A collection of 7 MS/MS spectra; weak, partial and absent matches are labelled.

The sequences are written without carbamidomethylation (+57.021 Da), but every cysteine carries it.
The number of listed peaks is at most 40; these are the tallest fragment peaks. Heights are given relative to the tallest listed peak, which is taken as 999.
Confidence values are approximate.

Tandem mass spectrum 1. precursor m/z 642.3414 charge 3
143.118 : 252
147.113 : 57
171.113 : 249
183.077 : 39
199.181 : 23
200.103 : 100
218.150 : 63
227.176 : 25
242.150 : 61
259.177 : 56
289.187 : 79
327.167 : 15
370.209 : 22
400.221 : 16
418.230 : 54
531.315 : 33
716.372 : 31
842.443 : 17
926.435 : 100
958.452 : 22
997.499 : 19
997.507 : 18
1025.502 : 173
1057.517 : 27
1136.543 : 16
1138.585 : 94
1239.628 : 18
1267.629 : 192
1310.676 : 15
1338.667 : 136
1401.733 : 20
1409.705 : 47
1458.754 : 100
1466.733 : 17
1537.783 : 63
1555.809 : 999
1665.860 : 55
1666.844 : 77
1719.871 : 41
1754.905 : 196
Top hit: AVAQPGGSVRDEQVIEAAK
Conf.: 99%
Mods: none; Share of listed intensity explained: 67%; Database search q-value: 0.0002
Annotation:
147.11 → y1
218.15 → y2
289.19 → y3
418.23 → y4
531.32 → y5
1401.73 → y13
1458.75 → y14
1555.81 → y15
842.44 → y16(2+)
1754.91 → y17
171.11 → b2
242.15 → b3
370.21 → b4
400.22 → y4-18
1665.86 → y16-18
1666.84 → y16-17
143.12 → a2
200.10 → internal-AQ

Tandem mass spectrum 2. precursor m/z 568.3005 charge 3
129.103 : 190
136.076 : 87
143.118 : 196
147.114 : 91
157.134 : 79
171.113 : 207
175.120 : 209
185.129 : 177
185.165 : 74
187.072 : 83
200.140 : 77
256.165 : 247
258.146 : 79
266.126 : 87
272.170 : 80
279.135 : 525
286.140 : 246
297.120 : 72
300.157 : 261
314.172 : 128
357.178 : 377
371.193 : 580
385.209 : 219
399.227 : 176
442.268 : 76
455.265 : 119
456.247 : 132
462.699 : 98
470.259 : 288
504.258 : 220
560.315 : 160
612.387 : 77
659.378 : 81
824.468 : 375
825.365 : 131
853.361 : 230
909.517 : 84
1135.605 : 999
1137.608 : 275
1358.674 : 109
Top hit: EGAGVTVHQPGEAPVVR
Conf.: 60%
Other candidates: another sequence or form (40%)
Annotation:
175.12 → y1
824.47 → y8
187.07 → b2
297.12 → b4-18

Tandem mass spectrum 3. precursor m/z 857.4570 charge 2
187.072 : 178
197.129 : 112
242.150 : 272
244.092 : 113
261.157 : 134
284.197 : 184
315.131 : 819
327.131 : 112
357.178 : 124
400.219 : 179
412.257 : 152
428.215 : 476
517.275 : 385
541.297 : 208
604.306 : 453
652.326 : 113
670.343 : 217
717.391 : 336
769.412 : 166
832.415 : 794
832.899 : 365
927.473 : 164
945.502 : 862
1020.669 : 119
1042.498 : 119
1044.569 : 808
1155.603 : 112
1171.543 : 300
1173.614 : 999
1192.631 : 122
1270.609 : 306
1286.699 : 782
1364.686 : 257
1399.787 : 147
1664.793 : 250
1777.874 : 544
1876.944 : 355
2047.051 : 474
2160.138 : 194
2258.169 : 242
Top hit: ADQLLEVLDLSGAQNK
Conf.: 99%
Mods: none; Share of listed intensity explained: 66%; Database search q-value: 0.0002
Annotation:
261.16 → y2
517.28 → y5
604.31 → y6
717.39 → y7
832.42 → y8
945.50 → y9
1044.57 → y10
1173.61 → y11
1286.70 → y12
1399.79 → y13
187.07 → b2
315.13 → b3
428.22 → b4
541.30 → b5
670.34 → b6
769.41 → b7
1155.60 → y11-18
652.33 → b6-18
400.22 → a4
242.15 → internal-QL
244.09 → internal-DQ
357.18 → internal-DQL

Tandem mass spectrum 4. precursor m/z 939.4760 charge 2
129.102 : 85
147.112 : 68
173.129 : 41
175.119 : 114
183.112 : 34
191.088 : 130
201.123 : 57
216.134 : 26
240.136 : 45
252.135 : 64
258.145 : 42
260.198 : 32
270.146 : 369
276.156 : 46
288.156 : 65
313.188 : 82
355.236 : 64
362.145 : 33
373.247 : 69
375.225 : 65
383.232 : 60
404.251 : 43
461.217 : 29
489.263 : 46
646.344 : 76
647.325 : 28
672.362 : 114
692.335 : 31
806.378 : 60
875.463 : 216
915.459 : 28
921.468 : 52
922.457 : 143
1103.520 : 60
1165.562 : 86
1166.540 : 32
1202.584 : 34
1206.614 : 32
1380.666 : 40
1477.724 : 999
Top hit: ISSIPSKSYENPAEVEK
Conf.: 99%
Mods: none; Share of listed intensity explained: 61%; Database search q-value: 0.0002
Annotation:
147.11 → y1
276.16 → y2
375.23 → y3
672.36 → y6
915.46 → y8
647.33 → y11(2+)
1380.67 → y12
1477.72 → y13
201.12 → b2
288.16 → b3
1206.61 → b11
129.10 → y1-18
258.15 → y2-18
183.11 → b2-18
270.15 → b3-18
383.23 → b4-18
173.13 → a2
216.13 → internal-SK
313.19 → internal-PSK

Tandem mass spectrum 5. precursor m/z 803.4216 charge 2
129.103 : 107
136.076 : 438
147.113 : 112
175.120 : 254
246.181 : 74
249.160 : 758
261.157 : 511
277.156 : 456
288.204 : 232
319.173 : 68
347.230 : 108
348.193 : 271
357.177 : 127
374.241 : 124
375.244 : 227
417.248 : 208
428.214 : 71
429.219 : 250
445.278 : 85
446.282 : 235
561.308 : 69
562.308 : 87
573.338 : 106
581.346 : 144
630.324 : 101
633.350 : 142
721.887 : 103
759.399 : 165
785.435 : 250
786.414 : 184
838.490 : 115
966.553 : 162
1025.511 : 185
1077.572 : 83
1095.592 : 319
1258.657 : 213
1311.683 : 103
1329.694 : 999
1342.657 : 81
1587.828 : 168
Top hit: YIAYEQTRPHTVK
Conf.: 99%
Mods: none; Share of listed intensity explained: 57%; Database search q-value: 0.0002
Annotation:
147.11 → y1
246.18 → y2
347.23 → y3
581.35 → y5
838.49 → y7
966.55 → y8
1095.59 → y9
1258.66 → y10
1329.69 → y11
721.89 → y12(2+)
277.16 → b2
348.19 → b3
1025.51 → b8
129.10 → y1-18
1077.57 → y9-18
1311.68 → y11-18
1342.66 → b11-18
249.16 → a2
136.08 → immonium Y

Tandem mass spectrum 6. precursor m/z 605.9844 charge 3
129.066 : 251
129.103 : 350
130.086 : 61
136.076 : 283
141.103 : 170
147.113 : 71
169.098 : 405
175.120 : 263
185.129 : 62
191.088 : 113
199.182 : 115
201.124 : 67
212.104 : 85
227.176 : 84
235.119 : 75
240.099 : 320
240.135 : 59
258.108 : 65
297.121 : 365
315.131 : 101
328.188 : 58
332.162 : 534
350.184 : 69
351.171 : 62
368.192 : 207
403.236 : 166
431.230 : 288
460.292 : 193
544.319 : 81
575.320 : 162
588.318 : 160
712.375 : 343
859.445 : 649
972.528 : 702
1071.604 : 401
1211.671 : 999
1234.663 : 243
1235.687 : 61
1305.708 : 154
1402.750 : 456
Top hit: EQGVPAYVIFHDATLR
Conf.: 99%
Mods: none; Share of listed intensity explained: 66%; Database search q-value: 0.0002
Annotation:
175.12 → y1
460.29 → y4
575.32 → y5
712.38 → y6
859.45 → y7
972.53 → y8
1071.60 → y9
1234.66 → y10
1305.71 → y11
1402.75 → y12
258.11 → b2
315.13 → b3
240.10 → b2-18
297.12 → b3-18
141.10 → internal-PA-28
169.10 → internal-PA
332.16 → internal-PAY
431.23 → internal-VPAY
544.32 → internal-PAYVI
136.08 → immonium Y

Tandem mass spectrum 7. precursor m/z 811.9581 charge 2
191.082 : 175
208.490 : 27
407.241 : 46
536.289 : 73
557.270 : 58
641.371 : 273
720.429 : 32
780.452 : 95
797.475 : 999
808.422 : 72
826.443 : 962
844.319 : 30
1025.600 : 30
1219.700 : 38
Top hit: TLLSALPTGLGTPEPR
Conf.: 55%
Other candidates: another sequence or form (45%)
Annotation:
826.44 → y8
797.48 → b8
808.42 → y8-18

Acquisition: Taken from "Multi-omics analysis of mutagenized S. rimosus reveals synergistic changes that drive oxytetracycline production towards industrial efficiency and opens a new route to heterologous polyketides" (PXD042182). Sample from Streptomyces rimosus subsp. rimosus. For digestion, trypsin was used. Acquisition was done on Q Exactive HF. Fragments with a clear isotope pattern were recalculated as singly charged ions.